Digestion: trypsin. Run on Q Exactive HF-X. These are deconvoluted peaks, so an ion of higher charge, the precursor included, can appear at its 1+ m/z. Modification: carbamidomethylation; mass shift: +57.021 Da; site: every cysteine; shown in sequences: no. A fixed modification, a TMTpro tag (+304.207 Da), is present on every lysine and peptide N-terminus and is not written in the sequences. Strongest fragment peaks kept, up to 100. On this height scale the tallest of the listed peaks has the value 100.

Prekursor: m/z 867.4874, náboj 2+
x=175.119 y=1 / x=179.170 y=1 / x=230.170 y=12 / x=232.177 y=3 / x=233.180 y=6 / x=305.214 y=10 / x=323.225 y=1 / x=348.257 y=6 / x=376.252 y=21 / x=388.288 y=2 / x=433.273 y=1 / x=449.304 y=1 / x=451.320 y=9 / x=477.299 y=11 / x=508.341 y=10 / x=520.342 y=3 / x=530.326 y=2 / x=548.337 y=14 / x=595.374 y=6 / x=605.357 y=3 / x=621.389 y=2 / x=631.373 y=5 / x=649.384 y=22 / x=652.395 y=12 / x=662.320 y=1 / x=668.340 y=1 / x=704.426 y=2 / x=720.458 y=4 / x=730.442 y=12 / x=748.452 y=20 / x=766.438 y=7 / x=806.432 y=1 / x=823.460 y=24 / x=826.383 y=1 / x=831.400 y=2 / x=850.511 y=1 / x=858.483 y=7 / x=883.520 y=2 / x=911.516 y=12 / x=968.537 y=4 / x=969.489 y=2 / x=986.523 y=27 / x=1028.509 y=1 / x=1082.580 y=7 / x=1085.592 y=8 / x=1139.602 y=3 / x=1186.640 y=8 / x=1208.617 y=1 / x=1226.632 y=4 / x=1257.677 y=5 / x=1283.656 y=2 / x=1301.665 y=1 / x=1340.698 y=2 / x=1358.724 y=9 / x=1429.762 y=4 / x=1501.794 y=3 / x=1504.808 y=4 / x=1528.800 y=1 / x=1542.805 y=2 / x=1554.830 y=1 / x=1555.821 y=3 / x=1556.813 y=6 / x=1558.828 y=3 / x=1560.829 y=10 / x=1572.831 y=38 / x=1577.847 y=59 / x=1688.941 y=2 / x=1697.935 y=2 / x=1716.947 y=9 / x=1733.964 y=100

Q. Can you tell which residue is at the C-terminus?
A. K (lysine).

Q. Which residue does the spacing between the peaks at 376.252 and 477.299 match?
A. Spacing 101.047 -> threonine (T), residue mass 101.048.

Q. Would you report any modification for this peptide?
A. Nope.

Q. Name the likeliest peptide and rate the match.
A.
#1 ATATVYGNGSGK: confident

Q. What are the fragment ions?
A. 1733.964 [parent]; 986.523 [y7]; 823.460 [y6]; 649.384 [b4]; 376.252 [b1]; 748.452 [b5]; 548.337 [b3]; 652.395 [y4]; 911.516 [b6]; 730.442 [b5-H2O]; 477.299 [b2]; 305.214 [tag ion]; 508.341 [y2]; 1358.724 [y11]; 451.320 [y1]; 1085.592 [y8]; 1186.640 [y9]; 858.483 [parent-H2O 2+]; 766.438 [y5]; 1082.580 [b8]; 348.257 [a1]; 595.374 [y3]; 631.373 [b4-H2O]; 1257.677 [y10]; 720.458 [a5]; 1226.632 [b10]; 968.537 [b7]; 1139.602 [b9]; 520.342 [a3]; 1283.656 [b11]; 621.389 [a4]; 969.489 [y7-NH3]; 883.520 [a6]; 530.326 [b3-H2O]; 449.304 [a2]; 806.432 [y6-NH3]; 1208.617 [b10-H2O]

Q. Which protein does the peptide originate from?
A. Small ribosomal subunit protein uS9m (MRPS9, A0A9F3QTI5), residues 267 to 278.

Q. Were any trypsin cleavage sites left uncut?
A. Missed sites: 0.